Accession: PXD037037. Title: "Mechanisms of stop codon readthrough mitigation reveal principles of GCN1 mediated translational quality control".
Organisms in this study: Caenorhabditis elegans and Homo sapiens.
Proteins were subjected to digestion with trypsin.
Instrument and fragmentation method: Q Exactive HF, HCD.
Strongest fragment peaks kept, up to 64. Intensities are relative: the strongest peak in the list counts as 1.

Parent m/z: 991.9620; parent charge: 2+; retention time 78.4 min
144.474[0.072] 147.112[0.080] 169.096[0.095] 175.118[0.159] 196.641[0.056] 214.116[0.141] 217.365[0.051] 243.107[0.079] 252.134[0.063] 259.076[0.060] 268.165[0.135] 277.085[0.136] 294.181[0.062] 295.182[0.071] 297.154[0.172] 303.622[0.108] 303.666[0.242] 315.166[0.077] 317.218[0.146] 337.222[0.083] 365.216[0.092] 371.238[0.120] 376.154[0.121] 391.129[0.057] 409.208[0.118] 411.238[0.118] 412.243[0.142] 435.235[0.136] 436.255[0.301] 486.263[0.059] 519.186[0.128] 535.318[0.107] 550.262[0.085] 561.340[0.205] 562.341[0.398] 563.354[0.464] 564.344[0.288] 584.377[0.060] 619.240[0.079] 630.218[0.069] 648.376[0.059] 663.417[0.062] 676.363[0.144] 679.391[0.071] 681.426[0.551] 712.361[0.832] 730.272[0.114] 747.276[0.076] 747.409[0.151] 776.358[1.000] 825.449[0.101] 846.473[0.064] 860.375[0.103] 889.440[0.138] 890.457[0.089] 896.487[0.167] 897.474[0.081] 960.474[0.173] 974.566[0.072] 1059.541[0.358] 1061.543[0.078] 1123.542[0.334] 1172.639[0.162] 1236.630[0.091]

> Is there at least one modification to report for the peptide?
Yes - oxidation on M3 and oxidation on M15.

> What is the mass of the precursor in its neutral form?
1981.909 Da, where the mass equals 2 times (m/z − 1.00728).

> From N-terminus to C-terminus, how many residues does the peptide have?
Number of residues: 16.

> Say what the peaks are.
y1: 175.118
y3: 435.235
y4: 550.262
y6: 776.358
y7: 889.440
y8: 960.474
y9: 1123.542
y10: 1236.630
b3: 376.154
b5: 619.240
b7: 860.375
y3-CH4SO: 371.238
y4-CH4SO: 486.263
y6-CH4SO: 712.361
y9-CH4SO: 1059.541
b6-NH3: 730.272
int(M[+15.9949]EN): 391.129
int(M[+15.9949]ENQ): 519.186

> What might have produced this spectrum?
VEM[+15.9949]ENQIYAIPEDIM[+15.9949]R (very strong)

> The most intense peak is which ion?
The peak at m/z 776.358 comes from y6, that is, the last 6 residues (PEDIMR), charge 1+.